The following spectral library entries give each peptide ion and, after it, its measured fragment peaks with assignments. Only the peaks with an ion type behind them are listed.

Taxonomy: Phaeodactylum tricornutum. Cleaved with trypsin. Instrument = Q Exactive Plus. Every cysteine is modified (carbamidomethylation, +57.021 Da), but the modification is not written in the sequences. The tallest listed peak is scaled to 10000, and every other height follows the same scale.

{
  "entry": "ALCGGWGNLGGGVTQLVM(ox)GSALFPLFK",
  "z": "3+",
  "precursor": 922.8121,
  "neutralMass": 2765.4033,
  "peak_list": [[200.137, 353, "internal NL-CO"], [201.123, 594, "internal VT"], [205.064, 506, "internal M(ox)G"], [211.144, 1103, "internal PL"], [212.101, 315, "internal TQ-H2O"], [213.159, 288, "internal LV"], [228.133, 629, "internal NL"], [230.113, 1642, "internal TQ"], [258.142, 270, "internal GVT"], [276.168, 316, "y(2)-H2O"], [294.181, 3005, "y(2)"], [345.157, 335, "b(3)"], [358.211, 1130, "internal LFP"], [461.157, 406, "internal CGGW"], [504.315, 10000, "y(4)"], [613.327, 372, "y(11)^2"], [645.278, 450, "b(6)"], [651.383, 2065, "y(5)"], [764.467, 960, "y(6)"], [799.310, 367, "b(8)-NH3"], [816.334, 431, "b(8)"], [835.500, 1332, "y(7)"], [912.406, 398, "b(9)-NH3"], [929.426, 1480, "b(9)"], [979.560, 3014, "y(9)"], [1062.593, 1960, "y(10)-CH4SO"], [1083.475, 576, "b(12)-NH3"], [1100.500, 1118, "b(12)"], [1126.594, 2585, "y(10)"], [1182.520, 338, "b(13)-NH3"], [1199.559, 1009, "b(13)"], [1225.659, 1254, "y(11)"], [1428.669, 425, "b(15)"]]
}
Probability correct: 99%

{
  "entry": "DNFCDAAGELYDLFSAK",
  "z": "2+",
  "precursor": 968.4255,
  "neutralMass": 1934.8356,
  "peak_list": [[136.074, 1866, "imm(Y)"], [147.112, 3754, "y(1)"], [218.147, 1106, "y(2)"], [230.075, 10000, "b(2)"], [305.179, 3558, "y(3)"], [377.144, 1472, "b(3)"], [423.128, 935, "internal FCD"], [452.245, 3349, "y(4)"], [565.331, 1490, "y(5)"], [680.357, 1409, "y(6)"], [956.491, 1179, "y(8)"], [1142.562, 2152, "y(10)"], [1213.597, 2126, "y(11)"], [1284.636, 1720, "y(12)"], [1399.651, 1166, "y(13)"]]
}
Probability correct: 99%